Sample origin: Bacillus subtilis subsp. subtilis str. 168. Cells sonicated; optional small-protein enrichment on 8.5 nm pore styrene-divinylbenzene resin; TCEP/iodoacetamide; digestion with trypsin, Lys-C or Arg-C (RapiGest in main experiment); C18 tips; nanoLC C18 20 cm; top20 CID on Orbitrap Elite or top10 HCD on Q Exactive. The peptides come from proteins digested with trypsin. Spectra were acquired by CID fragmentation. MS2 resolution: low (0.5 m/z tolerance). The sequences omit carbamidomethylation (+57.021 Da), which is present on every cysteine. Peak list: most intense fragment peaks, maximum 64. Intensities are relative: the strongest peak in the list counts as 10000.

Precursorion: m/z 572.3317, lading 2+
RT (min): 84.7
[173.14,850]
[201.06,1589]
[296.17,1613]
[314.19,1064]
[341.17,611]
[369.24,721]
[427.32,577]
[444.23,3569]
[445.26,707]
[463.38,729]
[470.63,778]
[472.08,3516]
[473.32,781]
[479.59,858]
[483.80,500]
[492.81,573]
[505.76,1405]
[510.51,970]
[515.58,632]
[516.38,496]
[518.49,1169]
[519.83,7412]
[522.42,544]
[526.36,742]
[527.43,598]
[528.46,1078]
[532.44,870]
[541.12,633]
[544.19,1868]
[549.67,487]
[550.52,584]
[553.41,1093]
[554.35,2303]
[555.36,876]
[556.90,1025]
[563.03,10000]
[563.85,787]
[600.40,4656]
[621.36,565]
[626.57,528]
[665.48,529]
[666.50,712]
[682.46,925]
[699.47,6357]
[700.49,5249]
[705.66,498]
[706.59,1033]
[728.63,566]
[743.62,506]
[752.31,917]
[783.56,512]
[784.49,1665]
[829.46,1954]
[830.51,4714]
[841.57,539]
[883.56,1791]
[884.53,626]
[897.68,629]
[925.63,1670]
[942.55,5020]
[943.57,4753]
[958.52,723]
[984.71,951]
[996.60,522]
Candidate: LSLMVRPQLS
Certainty: confident
Chemical formula: C50H90N14O14S
Mass error: +0.6 ppm
Matched intensity: 49%
Bond coverage: 7 of 9
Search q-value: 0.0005
Protein's organism: Bacillus subtilis
Neutral mass: 1142.649 Da
Peak annotations: 444.23 [y4], 600.40 [y5], 699.47 [y6], 830.51 [y7], 943.57 [y8], 201.06 [b2], 314.19 [b3], 445.26 [b4], 925.63 [b8], 519.83 [b9²⁺], 296.17 [b3-H2O], 526.36 [b5-H2O], 173.14 [a2], 682.46 [b6-H2O or y6-NH3], 563.03 [p-H2O²⁺]